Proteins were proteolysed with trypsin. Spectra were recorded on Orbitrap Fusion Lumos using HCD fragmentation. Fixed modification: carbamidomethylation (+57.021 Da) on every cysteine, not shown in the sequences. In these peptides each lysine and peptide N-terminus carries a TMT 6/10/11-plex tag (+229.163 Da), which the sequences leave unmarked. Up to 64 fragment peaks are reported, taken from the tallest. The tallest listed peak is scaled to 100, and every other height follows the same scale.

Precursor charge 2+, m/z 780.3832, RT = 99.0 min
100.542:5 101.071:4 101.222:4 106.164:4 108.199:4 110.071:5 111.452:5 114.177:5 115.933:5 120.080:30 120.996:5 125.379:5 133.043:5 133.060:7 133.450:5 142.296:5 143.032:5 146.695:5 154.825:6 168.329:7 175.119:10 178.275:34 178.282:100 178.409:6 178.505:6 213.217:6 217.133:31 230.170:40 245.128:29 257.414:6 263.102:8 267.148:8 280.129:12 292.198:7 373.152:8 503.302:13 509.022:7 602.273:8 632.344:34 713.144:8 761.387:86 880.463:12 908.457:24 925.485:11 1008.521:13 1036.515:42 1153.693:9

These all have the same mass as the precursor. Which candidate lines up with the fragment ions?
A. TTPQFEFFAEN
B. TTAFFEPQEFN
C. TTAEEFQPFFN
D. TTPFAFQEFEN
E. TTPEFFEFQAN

Select C (TTAEEFQPFFN). For the b and y ions, the match counts are 1 for A, 3 for B, 7 for C, 1 for D and 1 for E.

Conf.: firm, 99%
Peaks accounted for: 761.387: b5+, 1036.515: b7+, 230.170: whole tag, 632.344: b4+, 120.080: F immonium, 908.457: b6+, 1008.521: a7+, 503.302: b3+, 280.129: y2+, 880.463: a6+, 263.102: y2-NH3+, 133.060: y1+, 101.071: Q immonium